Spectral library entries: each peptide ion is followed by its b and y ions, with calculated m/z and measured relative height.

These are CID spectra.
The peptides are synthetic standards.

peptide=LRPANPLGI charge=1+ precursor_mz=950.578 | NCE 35
270.192:12 <b2>
302.207:5 <y3>
367.245:4 <b3>
399.260:102 <y4>
438.282:28 <b4>
513.303:34 <y5>
552.325:131 <b5>
649.378:9 <b6>
681.393:193 <y7>
762.462:33 <b7>
819.484:115 <b8>
837.494:1000 <y8>

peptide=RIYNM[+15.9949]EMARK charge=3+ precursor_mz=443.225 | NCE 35
147.113:45 <y1>
152.111:3 <y2(2+)>
217.132:8 <b3(2+)>
253.149:358 <y4(2+)>
270.192:158 <b2>
274.153:73 <b4(2+)>
303.214:89 <y2>
317.671:44 <y5(2+)>
347.671:594 <b5(2+)>
374.251:704 <y3>
391.188:162 <y6(2+)>
412.192:279 <b6(2+)>
433.256:450 <b3>
448.210:1 <y7(2+)>
477.712:39 <b7(2+)>
505.292:1000 <y4>
513.231:52 <b8(2+)>
529.742:122 <y8(2+)>
547.299:867 <b4>
586.284:42 <y9(2+)>
591.281:758 <b9(2+)>
634.334:603 <y5>
694.334:164 <b5>
781.370:16 <y6>
823.377:214 <b6>
895.412:10 <y7>
1025.454:1 <b8>
1058.476:3 <y8>

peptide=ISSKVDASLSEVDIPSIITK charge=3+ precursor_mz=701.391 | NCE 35
248.160:41 <y2>
288.155:3 <b3>
329.710:17 <y6(2+)>
351.195:1 <b7(2+)>
361.245:53 <y3>
394.711:1 <b8(2+)>
416.250:25 <b4>
451.253:19 <b9(2+)>
474.329:15 <y4>
493.300:54 <y9(2+)>
494.769:21 <b10(2+)>
515.319:49 <b5>
557.821:29 <y10(2+)>
559.290:228 <b11(2+)>
561.361:40 <y5>
601.337:66 <y11(2+)>
608.825:222 <b12(2+)>
630.346:23 <b6>
658.413:1000 <y6>
666.338:470 <b13(2+)>
722.880:303 <b14(2+)>
771.406:186 <b15(2+)>
771.497:186 <y7>
788.415:46 <b8>
794.427:2 <y15(2+)>
814.923:16 <b16(2+)>
886.524:707 <y8>
901.499:80 <b9>
908.009:1 <y17(2+)>
928.007:178 <b18(2+)>
951.525:21 <y18(2+)>
985.593:206 <y9>
988.531:38 <b10>
995.041:3 <y19(2+)>
1114.635:43 <y10>
1117.573:92 <b11>
1201.667:19 <y11>
1216.642:7 <b12>
1314.751:7 <y12>
1331.669:33 <b13>
1444.753:8 <b14>

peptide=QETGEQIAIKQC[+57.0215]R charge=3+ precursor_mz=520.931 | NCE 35
168.078:2 <y2(2+)>
175.119:9 <y1>
232.108:8 <y3(2+)>
258.108:37 <b2>
296.155:108 <y4(2+)>
335.150:26 <y2>
352.697:94 <y5(2+)>
359.156:10 <b3>
388.216:284 <y6(2+)>
416.178:21 <b4>
444.758:122 <y7(2+)>
463.208:171 <y3>
508.787:23 <y8(2+)>
545.220:7 <b5>
573.308:309 <y9(2+)>
591.303:142 <y4>
601.819:584 <y10(2+)>
652.343:1000 <y11(2+)>
673.279:6 <b6>
693.838:20 <b12(2+)>
704.387:115 <y5>
716.864:44 <y12(2+)>
775.424:79 <y6>
786.363:1 <b7>
857.400:4 <b8>
888.508:10 <y7>
970.484:1 <b9>
1016.567:1 <y8>
1145.609:1 <y9>

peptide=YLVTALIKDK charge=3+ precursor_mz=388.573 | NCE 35
147.113:12 <y1>
195.621:1 <y3(2+)>
252.163:3 <y4(2+)>
262.140:5 <y2>
277.155:140 <b2>
308.705:4 <y5(2+)>
344.224:12 <y6(2+)>
376.223:8 <b3>
390.235:1 <y3>
394.747:13 <y7(2+)>
444.282:1000 <y8(2+)>
451.789:1 <b8(2+)>
477.271:1 <b4>
500.824:158 <y9(2+)>
503.319:17 <y4>
509.303:8 <b9(2+)>
548.308:3 <b5>
616.403:11 <y5>
661.392:2 <b6>
687.440:18 <y6>
774.476:1 <b7>
788.488:5 <y7>
887.556:1 <y8>